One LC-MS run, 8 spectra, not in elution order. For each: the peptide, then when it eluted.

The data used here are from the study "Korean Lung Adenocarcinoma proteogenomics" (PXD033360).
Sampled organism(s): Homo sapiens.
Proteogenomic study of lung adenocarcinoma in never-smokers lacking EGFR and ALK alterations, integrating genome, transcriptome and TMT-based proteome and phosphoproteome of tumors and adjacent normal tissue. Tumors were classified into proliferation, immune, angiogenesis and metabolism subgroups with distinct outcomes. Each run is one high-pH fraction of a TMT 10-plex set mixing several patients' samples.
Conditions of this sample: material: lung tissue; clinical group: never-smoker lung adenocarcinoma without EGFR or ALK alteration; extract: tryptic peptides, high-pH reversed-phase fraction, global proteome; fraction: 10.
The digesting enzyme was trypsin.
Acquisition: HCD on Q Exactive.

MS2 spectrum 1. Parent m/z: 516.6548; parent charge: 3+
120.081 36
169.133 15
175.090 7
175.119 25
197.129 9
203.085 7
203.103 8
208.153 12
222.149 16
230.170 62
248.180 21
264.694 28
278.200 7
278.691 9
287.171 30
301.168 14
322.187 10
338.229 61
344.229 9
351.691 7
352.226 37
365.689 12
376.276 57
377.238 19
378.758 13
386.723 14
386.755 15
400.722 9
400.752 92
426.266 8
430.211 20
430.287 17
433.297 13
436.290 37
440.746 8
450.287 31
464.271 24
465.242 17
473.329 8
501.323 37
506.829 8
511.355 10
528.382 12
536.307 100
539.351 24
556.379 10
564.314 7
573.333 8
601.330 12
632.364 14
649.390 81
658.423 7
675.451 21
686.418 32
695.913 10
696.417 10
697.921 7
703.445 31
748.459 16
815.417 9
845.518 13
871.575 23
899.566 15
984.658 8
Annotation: y_1 376.276 | y_2 536.307 | y_3 649.390 | y_4 748.459 | y_5 845.518 | b_2^2 222.149 | b_3 556.379 | b_3^2 278.691 | b_4 703.445 | b_4^2 352.226 | b_5^2 400.752 | b_6 899.566 | b_6^2 450.287 | b_7^2 506.829 | y_3-NH3 632.364 | y_8-NH3^2 573.333 | b_2-NH3 426.266 | b_3-NH3 539.351 | b_4-NH3 686.418 | a_3 528.382 | a_4 675.451 | a_6 871.575 | int(PV-CO) 169.133 | int(PV) 197.129 | imm. F 120.081 | cleaved tag 230.170
Putative IDs:
1) (tmt)-RGIFPVLC(cam)K(tmt) (confident)
tR = 137.5 min

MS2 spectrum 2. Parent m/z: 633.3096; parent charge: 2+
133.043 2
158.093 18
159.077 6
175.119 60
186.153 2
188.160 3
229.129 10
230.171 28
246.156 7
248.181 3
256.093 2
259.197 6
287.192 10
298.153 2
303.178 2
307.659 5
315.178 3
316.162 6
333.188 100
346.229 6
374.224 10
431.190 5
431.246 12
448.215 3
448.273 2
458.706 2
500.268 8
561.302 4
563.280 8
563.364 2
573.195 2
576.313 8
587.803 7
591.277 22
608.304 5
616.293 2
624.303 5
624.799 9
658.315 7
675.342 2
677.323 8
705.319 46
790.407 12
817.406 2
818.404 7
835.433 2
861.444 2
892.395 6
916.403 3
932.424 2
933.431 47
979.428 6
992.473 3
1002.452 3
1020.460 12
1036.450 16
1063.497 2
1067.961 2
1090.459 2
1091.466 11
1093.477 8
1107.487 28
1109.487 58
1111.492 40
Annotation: y_1 175.119 | y_2 246.156 | y_3 333.188 | y_4 448.215 | y_5 561.302 | y_6 675.342 | y_8 892.395 | y_9 979.428 | b_1 287.192 | b_2 374.224 | b_3 431.246 | b_4 591.277 | b_5 705.319 | b_6 818.404 | b_7 933.431 | b_8 1020.460 | y_1-NH3 158.093 | y_2-NH3 229.129 | y_3-H2O 315.178 | y_3-NH3 316.162 | y_4-NH3 431.190 | y_6-NH3 658.315 | b_7-NH3 916.403 | b_8-H2O 1002.452 | a_1 259.197 | a_2 346.229 | a_4 563.280 | a_5 677.323 | a_6 790.407 | a_8 992.473 | precursor-H2O^2 624.303 | precursor-NH3^2 624.799 | int(SA) 159.077 | imm. C(cam) 133.043 | cleaved tag 230.171
Putative IDs:
1) (tmt)-GSGC(cam)NLDSAR (confident)
tR = 71.8 min

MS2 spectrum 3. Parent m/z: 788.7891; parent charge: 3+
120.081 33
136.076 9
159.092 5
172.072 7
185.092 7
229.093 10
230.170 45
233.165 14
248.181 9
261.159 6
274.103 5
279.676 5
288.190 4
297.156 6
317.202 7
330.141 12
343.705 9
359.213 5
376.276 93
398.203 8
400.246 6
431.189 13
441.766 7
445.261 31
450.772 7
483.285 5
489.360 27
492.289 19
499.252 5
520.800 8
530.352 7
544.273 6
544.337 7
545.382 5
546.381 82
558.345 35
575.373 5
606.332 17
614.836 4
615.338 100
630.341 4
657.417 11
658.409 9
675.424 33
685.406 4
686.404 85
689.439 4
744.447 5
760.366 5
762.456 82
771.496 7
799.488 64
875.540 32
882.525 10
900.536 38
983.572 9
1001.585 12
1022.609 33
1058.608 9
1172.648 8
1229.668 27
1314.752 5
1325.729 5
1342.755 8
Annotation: y_1 376.276 | y_2 489.360 | y_3 546.381 | y_4 675.424 | y_5 762.456 | y_6 875.540 | y_7 1022.609 | b_1 317.202 | b_2 445.261 | b_3 558.345 | b_4 686.404 | b_5 799.488 | b_6 900.536 | b_7 1001.585 | b_8 1058.608 | b_9 1172.648 | b_10 1229.668 | b_11 1342.755 | y_4-H2O 657.417 | y_5-H2O 744.447 | b_6-H2O 882.525 | b_7-H2O 983.572 | b_11-NH3 1325.729 | a_3 530.352 | a_4 658.409 | a_5 771.496 | a_11 1314.752 | int(GN) 172.072 | int(GNG) 229.093 | int(LF-CO) 233.165 | int(LF) 261.159 | int(SEG) 274.103 | int(TGNG) 330.141 | imm. F 120.081 | cleaved tag 230.170
Putative IDs:
1) (tmt)-SQLQLTTGNGLFLSEGLK(tmt) (confident)
tR = 161.2 min

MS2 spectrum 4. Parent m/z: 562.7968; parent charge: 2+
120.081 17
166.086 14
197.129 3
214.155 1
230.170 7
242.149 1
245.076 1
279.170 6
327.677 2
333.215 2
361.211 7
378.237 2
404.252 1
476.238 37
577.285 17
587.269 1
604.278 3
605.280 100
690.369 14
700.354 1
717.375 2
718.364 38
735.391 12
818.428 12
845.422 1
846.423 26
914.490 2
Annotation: y_1 166.086 | y_2 279.170 | b_1 361.211 | b_2 476.238 | b_3 605.280 | b_4 718.364 | b_5 846.423 | b_3-H2O 587.269 | b_4-H2O 700.354 | a_1 333.215 | a_3 577.285 | a_4 690.369 | a_5 818.428 | int(LQ-CO) 214.155 | int(LQ) 242.149 | int(DE) 245.076 | imm. F 120.081 | cleaved tag 230.170
Putative IDs:
1) (tmt)-MDELQLF (confident)
tR = 173.3 min

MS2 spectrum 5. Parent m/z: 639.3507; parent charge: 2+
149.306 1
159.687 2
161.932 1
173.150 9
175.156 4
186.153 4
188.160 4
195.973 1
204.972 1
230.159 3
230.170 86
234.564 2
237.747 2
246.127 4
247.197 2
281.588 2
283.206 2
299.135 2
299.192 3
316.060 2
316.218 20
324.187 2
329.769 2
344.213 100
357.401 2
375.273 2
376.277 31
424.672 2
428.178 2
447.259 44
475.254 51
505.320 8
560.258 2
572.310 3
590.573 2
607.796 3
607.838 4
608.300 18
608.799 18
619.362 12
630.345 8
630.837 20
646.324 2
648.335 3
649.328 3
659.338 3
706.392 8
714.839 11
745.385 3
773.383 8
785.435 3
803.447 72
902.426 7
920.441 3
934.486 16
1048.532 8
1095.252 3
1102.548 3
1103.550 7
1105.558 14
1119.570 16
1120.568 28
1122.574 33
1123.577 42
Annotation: y_1 376.277 | y_2 505.320 | y_3 619.362 | y_4 706.392 | y_5 803.447 | y_6 934.486 | b_1 344.213 | b_2 475.254 | b_3 572.310 | b_4 659.338 | b_5 773.383 | b_6 902.426 | y_5-H2O 785.435 | a_1 316.218 | a_2 447.259 | a_5 745.385 | precursor-H2O^2 630.345 | precursor-NH3^2 630.837 | int(PSN) 299.135 | int(PSNE) 428.178 | cleaved tag 230.170
Putative IDs:
1) (tmt)-NMPSNEK(tmt) (confident)
tR = 83.1 min

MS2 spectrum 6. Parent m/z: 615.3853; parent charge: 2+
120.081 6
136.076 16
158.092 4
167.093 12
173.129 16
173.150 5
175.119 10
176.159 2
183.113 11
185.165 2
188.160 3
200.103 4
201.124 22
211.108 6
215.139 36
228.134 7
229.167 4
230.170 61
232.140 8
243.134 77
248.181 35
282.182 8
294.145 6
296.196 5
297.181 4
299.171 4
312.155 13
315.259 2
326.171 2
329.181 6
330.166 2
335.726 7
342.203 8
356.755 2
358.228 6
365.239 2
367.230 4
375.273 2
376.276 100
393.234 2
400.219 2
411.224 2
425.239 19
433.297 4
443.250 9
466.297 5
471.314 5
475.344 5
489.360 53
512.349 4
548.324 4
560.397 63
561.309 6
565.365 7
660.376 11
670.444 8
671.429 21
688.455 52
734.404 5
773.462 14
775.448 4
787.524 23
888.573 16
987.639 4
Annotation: y_1 376.276 | y_2 489.360 | y_3 560.397 | y_4 688.455 | y_5 787.524 | y_6 888.573 | y_7 987.639 | b_2 243.134 | b_3 342.203 | b_4 443.250 | y_4-H2O 670.444 | y_4-NH3 671.429 | b_4-H2O 425.239 | a_2 215.139 | int(VT-CO) 173.129 | int(VT-H2O) 183.113 | int(QA) 200.103 | int(VT) 201.124 | int(VQ) 228.134 | int(VQA) 299.171 | int(EVT-H2O) 312.155 | int(TVQ) 329.181 | int(EVT) 330.166 | int(TVQA) 400.219 | cleaved tag 230.170
Putative IDs:
1) LEVTVQALK(tmt) (confident)
tR = 127.9 min

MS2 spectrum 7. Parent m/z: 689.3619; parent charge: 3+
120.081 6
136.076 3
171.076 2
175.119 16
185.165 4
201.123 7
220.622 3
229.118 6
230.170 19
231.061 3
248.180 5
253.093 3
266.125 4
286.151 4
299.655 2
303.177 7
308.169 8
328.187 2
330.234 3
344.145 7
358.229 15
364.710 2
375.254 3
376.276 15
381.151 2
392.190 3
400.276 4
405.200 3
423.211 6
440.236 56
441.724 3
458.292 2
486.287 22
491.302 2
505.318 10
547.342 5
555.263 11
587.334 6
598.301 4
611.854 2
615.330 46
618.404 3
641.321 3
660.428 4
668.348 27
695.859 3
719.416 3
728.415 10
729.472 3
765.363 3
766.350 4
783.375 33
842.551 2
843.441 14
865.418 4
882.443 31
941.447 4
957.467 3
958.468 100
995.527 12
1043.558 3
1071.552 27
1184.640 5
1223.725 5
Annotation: y_1 175.119 | y_2 303.177 | y_3 440.236 | y_3^2 220.622 | y_4 555.263 | y_5 668.348 | y_6 783.375 | y_6^2 392.190 | y_7 882.443 | y_7^2 441.724 | y_8 995.527 | b_1 358.229 | b_2 486.287 | b_3 615.330 | b_4 728.415 | b_5 843.441 | b_6 958.468 | b_7 1071.552 | b_8 1184.640 | y_2-NH3 286.151 | y_3-NH3 423.211 | y_6-H2O 765.363 | y_6-NH3 766.350 | y_7-NH3 865.418 | b_3-NH3 598.301 | b_6-NH3 941.447 | a_1 330.234 | a_2 458.292 | a_3 587.334 | a_7 1043.558 | int(LD-CO) 201.123 | int(LD) 229.118 | int(DD) 231.061 | int(DH) 253.093 | int(HQ) 266.125 | int(LVD) 328.187 | int(LDD) 344.145 | int(DHQ) 381.151 | cleaved tag 230.170
Putative IDs:
1) (tmt)-QQELDDLLVDLDHQR (confident)
tR = 157.2 min

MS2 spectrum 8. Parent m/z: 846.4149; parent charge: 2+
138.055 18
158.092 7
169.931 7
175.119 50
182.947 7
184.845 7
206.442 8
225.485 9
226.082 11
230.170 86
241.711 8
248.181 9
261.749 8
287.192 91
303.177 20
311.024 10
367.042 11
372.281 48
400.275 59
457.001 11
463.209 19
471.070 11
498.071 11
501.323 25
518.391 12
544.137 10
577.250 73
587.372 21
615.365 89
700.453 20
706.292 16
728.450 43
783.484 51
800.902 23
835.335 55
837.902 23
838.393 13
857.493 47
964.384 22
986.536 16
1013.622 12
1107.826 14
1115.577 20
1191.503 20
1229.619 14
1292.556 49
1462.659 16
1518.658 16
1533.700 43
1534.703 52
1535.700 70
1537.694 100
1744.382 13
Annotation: y_1 175.119 | y_2 303.177 | y_3 463.209 | y_4 577.250 | y_5 706.292 | y_6 835.335 | y_7 964.384 | y_9 1191.503 | y_10 1292.556 | b_1 287.192 | b_2 400.275 | b_3 501.323 | b_4 615.365 | b_5 728.450 | b_6 857.493 | b_7 986.536 | b_8 1115.577 | b_9 1229.619 | y_1-NH3 158.092 | a_2 372.281 | a_4 587.372 | a_5 700.453 | precursor-NH3^2 837.902 | cleaved tag 230.170
Putative IDs:
1) (tmt)-GLTNIEEENC(cam)QR (confident)
tR = 103.0 min